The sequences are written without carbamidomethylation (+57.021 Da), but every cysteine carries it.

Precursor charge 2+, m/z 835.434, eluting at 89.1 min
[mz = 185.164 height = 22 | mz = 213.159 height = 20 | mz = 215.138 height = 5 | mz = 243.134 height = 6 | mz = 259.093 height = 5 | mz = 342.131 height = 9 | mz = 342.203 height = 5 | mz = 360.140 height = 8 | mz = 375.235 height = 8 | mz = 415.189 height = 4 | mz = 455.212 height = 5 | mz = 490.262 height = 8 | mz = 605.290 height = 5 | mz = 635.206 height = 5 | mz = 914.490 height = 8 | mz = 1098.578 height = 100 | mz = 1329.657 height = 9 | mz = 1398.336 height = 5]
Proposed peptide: VLEETPSPLVDDSLR
Assignment confidence: 0.99
Also possible: n/a
Modified residues: none
Source protein: Uncharacterized protein (CHLRE_08g360050v5, A0A2K3DGE0)
Organism: Chlamydomonas reinhardtii
Measured neutral mass: 1668.853 Da
Order not shown by the fragments: V1-L2, E4-T5, P6-S7, P8-V10, S13-R15
Assigned peaks:
y3	375.235
y4	490.262
y5	605.290
y8	914.490
y10	1098.578
b2	213.159
b3	342.203
a2	185.164
internal LE-CO	215.138
internal LE	243.134
internal EE	259.093
internal EET-H2O	342.131
internal EET	360.140

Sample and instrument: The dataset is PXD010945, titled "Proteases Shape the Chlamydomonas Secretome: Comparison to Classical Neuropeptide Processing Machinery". Taxonomy: Chlamydomonas reinhardtii. Soluble mating secretome separated by SDS-PAGE, gel slices in-gel digested with trypsin; nanoUPLC C18 reversed-phase, 3-35% acetonitrile gradient, Orbitrap Fusion DDA; Mascot search. The sample: material: soluble secretome of mating gametes; extract: SDS-PAGE gel slice, tryptic digest. Cleavage enzyme: trypsin. Instrument = Orbitrap Fusion.